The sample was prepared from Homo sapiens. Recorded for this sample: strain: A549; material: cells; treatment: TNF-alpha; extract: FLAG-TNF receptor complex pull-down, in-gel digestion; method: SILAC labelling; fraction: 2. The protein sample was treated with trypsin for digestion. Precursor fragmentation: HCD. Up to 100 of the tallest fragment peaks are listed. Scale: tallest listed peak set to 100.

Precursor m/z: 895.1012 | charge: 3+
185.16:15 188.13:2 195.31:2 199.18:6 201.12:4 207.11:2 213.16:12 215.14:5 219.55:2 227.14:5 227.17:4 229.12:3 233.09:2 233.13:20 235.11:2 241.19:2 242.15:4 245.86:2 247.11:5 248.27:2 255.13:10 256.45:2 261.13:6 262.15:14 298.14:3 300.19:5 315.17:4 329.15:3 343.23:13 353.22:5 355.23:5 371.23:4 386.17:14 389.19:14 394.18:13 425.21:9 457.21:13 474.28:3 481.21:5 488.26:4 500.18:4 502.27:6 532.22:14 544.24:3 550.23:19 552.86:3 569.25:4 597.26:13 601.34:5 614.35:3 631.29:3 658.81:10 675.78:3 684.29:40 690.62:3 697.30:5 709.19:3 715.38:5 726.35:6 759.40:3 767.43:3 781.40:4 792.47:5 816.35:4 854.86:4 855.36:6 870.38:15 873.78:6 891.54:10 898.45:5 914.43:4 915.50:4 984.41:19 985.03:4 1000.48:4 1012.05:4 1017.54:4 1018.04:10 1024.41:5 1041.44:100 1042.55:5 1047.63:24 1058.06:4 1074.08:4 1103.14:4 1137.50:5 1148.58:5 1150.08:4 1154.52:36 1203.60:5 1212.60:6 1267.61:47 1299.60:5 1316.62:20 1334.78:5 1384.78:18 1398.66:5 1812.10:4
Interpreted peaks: {"y2 +SR": 262.15, "y3 +Y": 425.21, "y5 +GD": 597.26, "y6 +S": 684.29, "y7 +W": 870.38, "y8 +N": 984.41, "y9 +G": 1041.44, "y10 +I": 1154.52, "y11 +L": 1267.61, "b2 +VI": 213.16, "b3 +S": 300.19, "b4 +A": 371.23, "b5 +M": 502.27, "b6 +V": 601.34, "b7 +N": 715.38, "b9 +SL": 915.50, "b13": 1316.62, "y9-NH3": 1024.41, "y10-NH3": 1137.50, "y10-NH3^2": 569.25, "b4-H2O": 353.22, "b13-NH3": 1299.60, "b14-NH3": 1398.66, "a2": 185.16, "a4": 343.23, "a5": 474.28, "internal LI-CO": 199.18, "internal IS": 201.12, "internal LI": 227.17, "internal LD": 229.12, "internal NSL": 315.17, "internal SAMV": 389.19}
Suggested sequence: VISAMVNSLDDNGVLIGNWSGDYSR with an M+1 precursor
Probability: 90%
Other candidates: none
PTMs: none
Formula: C115H180N32O40S
Theoretical neutral mass: 2681.2755 Da
Precursor neutral mass: 2682.282 Da (M+1 peak)
Order not shown by the fragments: V1-I2, S8-L9, D10-G13, G21-D22, S24-R25